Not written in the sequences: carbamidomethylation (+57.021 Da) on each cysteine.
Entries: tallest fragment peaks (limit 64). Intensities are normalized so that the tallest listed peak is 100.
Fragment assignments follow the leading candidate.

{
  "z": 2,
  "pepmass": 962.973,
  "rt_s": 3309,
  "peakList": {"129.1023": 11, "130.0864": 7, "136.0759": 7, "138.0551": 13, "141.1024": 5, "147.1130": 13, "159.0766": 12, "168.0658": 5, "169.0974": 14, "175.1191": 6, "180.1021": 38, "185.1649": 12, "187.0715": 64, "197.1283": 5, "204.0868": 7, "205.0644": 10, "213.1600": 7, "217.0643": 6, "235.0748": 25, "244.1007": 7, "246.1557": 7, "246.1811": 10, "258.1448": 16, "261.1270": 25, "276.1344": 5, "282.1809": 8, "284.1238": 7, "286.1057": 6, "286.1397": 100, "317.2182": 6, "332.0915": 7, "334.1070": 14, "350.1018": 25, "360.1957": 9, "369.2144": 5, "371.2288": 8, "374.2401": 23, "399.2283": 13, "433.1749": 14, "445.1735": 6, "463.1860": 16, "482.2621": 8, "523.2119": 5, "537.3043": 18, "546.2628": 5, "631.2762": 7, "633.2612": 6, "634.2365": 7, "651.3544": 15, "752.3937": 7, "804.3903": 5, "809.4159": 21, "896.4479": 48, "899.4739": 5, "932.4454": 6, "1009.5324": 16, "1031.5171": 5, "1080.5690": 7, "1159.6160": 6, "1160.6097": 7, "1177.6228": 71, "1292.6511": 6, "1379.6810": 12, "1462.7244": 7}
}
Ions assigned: 129.1023 = y1-H2O | 130.0864 = y1-NH3 | 136.0759 = immonium Y | 141.1024 = internal PA-CO | 147.1130 = y1 | 159.0766 = a2 | 169.0974 = internal PA | 185.1649 = internal VI-CO | 187.0715 = b2 | 213.1600 = internal VI | 217.0643 = internal M(+15.99)S-H2O | 235.0748 = internal M(+15.99)S | 246.1811 = y2 | 258.1448 = a3 | 261.1270 = internal IM(+15.99) | 282.1809 = internal PAI | 284.1238 = internal DPA | 286.1397 = b3 | 317.2182 = y3 | 332.0915 = internal M(+15.99)SD-H2O | 350.1018 = internal M(+15.99)SD | 360.1957 = internal VIM(+15.99) | 369.2144 = internal PAIS | 371.2288 = a4 | 374.2401 = y4 | 399.2283 = b4 | 463.1860 = internal IM(+15.99)SD | 482.2621 = b5-CH4SO | 537.3043 = y5 | 546.2628 = b5 | 752.3937 = y7 | 809.4159 = y8 | 896.4479 = y9 | 1009.5324 = y10 | 1080.5690 = y11 | 1159.6160 = y12-H2O | 1160.6097 = y12-H2O 13C | 1177.6228 = y12 | 1292.6511 = y13 | 1379.6810 = y14 | 1462.7244 = y15-CH4SO
Leading candidate: GEVIM(+15.99)SDPAISGTNYGAVK (near certain, 99%)
Bond coverage: 16 of 18

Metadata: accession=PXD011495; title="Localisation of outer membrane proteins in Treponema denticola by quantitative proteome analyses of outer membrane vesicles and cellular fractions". The sample comes from Treponema denticola ATCC 35405. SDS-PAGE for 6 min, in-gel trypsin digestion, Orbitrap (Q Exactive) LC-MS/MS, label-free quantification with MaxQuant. The sample: strain: ATCC 35405. Digestion enzyme: trypsin. Recorded with HCD fragmentation (instrument: Q Exactive).